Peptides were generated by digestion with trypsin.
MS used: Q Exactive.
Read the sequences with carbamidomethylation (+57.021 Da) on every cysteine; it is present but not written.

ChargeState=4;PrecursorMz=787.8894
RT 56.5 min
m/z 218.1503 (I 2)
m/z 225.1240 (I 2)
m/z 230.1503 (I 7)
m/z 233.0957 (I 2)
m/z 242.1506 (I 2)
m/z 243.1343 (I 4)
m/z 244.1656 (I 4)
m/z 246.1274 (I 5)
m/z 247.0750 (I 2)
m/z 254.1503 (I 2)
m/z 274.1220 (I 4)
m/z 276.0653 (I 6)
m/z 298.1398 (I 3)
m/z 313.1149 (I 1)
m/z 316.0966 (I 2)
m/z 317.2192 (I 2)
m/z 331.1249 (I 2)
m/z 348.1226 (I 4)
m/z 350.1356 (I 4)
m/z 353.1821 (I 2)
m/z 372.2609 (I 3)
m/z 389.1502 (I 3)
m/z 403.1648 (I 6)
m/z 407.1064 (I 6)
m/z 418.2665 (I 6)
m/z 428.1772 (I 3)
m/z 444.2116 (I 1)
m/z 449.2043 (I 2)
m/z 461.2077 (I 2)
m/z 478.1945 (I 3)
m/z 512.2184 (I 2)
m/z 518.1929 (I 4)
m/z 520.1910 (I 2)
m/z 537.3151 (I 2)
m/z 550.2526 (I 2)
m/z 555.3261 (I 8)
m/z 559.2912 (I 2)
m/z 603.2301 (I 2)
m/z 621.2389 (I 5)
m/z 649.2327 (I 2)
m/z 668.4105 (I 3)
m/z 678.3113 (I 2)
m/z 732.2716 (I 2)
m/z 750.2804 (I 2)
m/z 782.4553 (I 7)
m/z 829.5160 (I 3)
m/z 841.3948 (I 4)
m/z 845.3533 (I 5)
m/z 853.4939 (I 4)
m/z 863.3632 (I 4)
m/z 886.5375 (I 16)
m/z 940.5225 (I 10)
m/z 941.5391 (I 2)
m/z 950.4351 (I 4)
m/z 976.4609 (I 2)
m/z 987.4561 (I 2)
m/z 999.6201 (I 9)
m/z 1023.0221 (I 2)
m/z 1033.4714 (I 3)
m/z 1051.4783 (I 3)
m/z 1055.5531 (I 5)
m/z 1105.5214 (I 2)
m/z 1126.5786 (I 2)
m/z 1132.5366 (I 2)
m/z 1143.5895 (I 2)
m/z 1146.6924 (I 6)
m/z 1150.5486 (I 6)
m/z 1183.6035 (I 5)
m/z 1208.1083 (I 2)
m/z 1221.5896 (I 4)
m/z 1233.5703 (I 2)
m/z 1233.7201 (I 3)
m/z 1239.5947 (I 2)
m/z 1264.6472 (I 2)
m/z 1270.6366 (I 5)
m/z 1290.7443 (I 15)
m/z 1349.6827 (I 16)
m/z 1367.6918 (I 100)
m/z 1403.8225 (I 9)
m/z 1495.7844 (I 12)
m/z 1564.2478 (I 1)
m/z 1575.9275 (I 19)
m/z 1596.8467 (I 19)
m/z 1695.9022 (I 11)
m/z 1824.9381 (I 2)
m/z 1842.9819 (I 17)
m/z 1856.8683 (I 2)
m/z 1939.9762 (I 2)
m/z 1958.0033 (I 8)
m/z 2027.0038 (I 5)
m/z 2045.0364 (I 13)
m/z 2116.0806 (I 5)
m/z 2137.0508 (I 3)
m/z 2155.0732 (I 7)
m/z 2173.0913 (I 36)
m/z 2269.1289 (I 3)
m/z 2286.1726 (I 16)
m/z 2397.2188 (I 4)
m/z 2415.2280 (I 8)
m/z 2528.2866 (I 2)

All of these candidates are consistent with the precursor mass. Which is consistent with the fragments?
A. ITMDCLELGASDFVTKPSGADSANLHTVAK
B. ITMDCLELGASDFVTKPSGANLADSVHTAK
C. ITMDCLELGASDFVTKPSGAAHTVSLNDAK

ITMDCLELGASDFVTKPSGADSANLHTVAK, listed as A. b and y ions with a match: 33 for A, 27 for B and 26 for C.

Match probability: 99%
Labelled peaks:
218.15,y2
225.12,LE-H2O internal
230.15,TK internal
233.10,TM internal
242.15,LGA internal
243.13,LE internal
246.13,CL-CO internal
247.08,MD internal
274.12,CL internal
276.07,DC internal
317.22,y3
331.12,GASD internal
348.12,TMD internal
350.14,SDF internal
389.15,DCL internal
403.16,CLE internal
407.11,MDC internal
418.27,y4
428.18,PSGAD internal
449.20,SDFV internal
461.21,b4
518.19,DCLE internal
520.19,MDCL internal
537.32,y5-H2O
555.33,y5
603.23,b5-H2O
621.24,b5
668.41,y6
782.46,y7
845.35,b7-H2O
853.49,y8
863.36,b7
940.52,y9
976.46,b8
1023.02,y20(2+)
1033.47,b9
1055.55,y10
1126.58,y11
1143.59,y23(2+)
1183.60,y12
1208.11,y24(2+)
1264.65,y25(2+)
1270.64,y13
1349.68,y14-H2O
1367.69,y14
1495.78,y15
1596.85,y16
1695.90,y17
1824.94,y18-H2O
1842.98,y18
1939.98,y19-H2O
1958.00,y19
2027.00,y20-H2O
2045.04,y20
2116.08,y21
2155.07,y22-H2O
2173.09,y22
2269.13,y23-NH3
2286.17,y23
2397.22,y24-H2O
2415.23,y24
2528.29,y25
Probable co-eluting peptide: TAIGSFLGGLSTVKPK, charge 2, m/z 788.46; its peaks: y2 244.17, y3 372.26, y8 829.52, y9 886.54, y10 999.62, y11 1146.69, y12 1233.72, y13 1290.74, y14 1403.82